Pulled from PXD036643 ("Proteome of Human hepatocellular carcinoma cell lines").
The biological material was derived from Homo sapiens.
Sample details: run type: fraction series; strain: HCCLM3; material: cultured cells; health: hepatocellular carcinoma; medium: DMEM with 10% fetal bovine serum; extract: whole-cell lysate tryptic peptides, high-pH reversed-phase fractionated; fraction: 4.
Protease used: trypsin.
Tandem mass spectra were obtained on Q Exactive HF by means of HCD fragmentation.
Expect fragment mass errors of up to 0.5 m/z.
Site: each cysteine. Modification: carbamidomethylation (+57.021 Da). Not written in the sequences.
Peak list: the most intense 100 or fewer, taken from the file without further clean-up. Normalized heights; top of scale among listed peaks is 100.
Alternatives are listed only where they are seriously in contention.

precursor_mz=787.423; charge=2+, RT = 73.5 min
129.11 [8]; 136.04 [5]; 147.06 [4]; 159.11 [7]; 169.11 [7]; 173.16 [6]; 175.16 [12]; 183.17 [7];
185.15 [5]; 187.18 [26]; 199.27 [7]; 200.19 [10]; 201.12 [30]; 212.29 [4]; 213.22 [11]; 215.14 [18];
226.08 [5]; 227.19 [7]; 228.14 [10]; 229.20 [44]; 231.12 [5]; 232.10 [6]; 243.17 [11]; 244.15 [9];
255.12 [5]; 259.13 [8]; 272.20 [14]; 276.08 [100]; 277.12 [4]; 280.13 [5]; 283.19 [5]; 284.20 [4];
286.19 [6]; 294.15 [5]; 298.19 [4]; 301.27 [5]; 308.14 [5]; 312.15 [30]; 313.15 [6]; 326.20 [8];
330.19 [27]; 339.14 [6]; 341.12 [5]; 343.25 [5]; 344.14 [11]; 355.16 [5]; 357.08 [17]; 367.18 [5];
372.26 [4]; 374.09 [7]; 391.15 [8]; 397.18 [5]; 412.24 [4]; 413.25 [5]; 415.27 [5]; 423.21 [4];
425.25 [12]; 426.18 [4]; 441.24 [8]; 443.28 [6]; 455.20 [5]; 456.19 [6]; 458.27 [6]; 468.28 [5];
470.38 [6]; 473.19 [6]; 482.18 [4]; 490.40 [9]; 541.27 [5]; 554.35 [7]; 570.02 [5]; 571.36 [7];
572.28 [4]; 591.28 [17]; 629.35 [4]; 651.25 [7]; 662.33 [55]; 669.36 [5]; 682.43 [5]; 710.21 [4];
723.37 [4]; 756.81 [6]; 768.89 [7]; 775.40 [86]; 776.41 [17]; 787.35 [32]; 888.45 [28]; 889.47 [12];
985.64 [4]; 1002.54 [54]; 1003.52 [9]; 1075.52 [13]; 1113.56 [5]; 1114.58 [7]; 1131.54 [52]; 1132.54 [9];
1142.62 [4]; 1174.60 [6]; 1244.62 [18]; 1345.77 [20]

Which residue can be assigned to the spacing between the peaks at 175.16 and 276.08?
A difference of 100.92 is observed; it matches threonine (T), residue mass 101.05.

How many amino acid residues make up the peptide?
Its length is 14 residues.

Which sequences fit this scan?
VETLENIIATVDTR - high

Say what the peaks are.
175.16 y1, 201.12 a2, 229.20 b2, 259.13 y2-NH3, 276.08 y2, 312.15 b3-H2O, 330.19 b3, 374.09 y3-NH3, 391.15 y3, 415.27 a4, 425.25 b4-H2O, 426.18 b4-H2O M+1, 443.28 b4, 473.19 y4-NH3, 490.40 y4, 554.35 b5-H2O, 572.28 b5, 591.28 y5, 662.33 y6, 669.36 b6-NH3, 775.40 y7, 776.41 y7 M+1, 888.45 y8, 889.47 y8 M+1, 1002.54 y9, 1003.52 y9 M+1, 1113.56 y10-H2O, 1114.58 y10-NH3, 1131.54 y10, 1132.54 y10 M+1, 1244.62 y11, 1345.77 y12

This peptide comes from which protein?
Tumor necrosis factor alpha-induced protein 2 (TNFAIP2, Q03169), residues 489 to 502.